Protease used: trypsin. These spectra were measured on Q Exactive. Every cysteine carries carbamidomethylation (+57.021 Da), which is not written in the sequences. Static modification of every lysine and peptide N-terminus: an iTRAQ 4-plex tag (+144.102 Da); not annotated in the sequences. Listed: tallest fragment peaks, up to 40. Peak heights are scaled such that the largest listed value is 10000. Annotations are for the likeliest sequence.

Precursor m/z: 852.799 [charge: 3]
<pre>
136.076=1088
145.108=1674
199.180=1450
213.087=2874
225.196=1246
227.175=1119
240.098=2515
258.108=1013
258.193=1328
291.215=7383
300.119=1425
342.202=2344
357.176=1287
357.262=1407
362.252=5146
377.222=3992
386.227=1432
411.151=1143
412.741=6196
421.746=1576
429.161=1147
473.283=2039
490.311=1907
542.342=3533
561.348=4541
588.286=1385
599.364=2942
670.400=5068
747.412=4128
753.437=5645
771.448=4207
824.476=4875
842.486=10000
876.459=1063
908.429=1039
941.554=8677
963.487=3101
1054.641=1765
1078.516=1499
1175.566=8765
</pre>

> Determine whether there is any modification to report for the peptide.
None to report.

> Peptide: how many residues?
23 amino acid residues.

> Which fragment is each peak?
ion	m/z
intact tag	145.108
internal LL-CO	199.180
internal PD	213.087
internal LL	227.175
internal GEA-H2O	240.098
internal GEA	258.108
b1	258.193
y1	291.215
internal PDS	300.119
internal LLD	342.202
b2	357.262
y2	362.252
internal PDSE	429.161
y3-NH3	473.283
y3	490.311
b4	542.342
y4	561.348
y10++	588.286
b5	599.364
b6	670.400
y6	747.412
b7-H2O	753.437
b7	771.448
b8-H2O	824.476
b8	842.486
y7	876.459
b9	941.554
y8	963.487
b10	1054.641
y9	1078.516
y10	1175.566

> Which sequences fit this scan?
LVGQGATAVLLDVPDSEGEAQAK
Certainty: 0.99
Other candidates: none

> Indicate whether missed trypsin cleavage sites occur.
No site was missed.

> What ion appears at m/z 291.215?
The peak at m/z 291.215 comes from y1, that is, the last residue (K), charge 1+.

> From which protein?
3-hydroxyacyl-CoA dehydrogenase type-2 (Hsd17b10, A2AFQ2), residues 30 to 52.

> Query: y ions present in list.
y1, y2, y3, y4, y6, y7, y8, y9 and y10.